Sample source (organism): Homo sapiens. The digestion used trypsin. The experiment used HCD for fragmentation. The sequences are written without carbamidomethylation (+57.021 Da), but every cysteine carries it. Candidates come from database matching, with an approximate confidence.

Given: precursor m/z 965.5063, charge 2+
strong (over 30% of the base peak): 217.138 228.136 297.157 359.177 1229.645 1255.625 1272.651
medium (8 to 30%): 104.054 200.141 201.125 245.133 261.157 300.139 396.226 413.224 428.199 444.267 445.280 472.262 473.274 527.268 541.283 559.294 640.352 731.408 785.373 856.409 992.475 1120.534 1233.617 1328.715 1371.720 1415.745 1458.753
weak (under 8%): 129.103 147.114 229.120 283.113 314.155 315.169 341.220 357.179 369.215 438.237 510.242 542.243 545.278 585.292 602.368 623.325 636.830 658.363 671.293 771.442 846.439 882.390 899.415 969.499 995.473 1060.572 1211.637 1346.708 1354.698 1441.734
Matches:
  MINLSVPDTIDER(cit)AINK, 60%
  MINLSVPDTIDERAIN(deam)K, 40%
Source protein: Plastin-3 (PLS3, P13797) | Taxon: Homo sapiens | Observed mass: 1928.998 Da
Annotated peaks, assuming the first: 1272.651: y11; 359.177: b3; 1255.625: y11-NH3; 228.136: int IN; 297.157: int NLS-H2O; 217.138: a2; 541.283: b5-H2O; 200.141: int IN-CO; 640.352: b6-H2O; 245.133: b2; 472.262: b4; 104.054: imm(M); 445.280: y4; 1458.753: y13; 444.267: a4; 559.294: b5; 261.157: y2; 1371.720: y12; 201.125: int LS; 731.408: y6; 229.120: int ID; 315.169: int NLS; 658.363: b6; 1441.734: y13-NH3; 602.368: y5; 147.114: y1; 1354.698: y12-NH3; 846.439: y7; 636.830: y11++; 341.220: int INL; 129.103: y1-H2O; 1060.572: y9; 671.293: int PDTIDE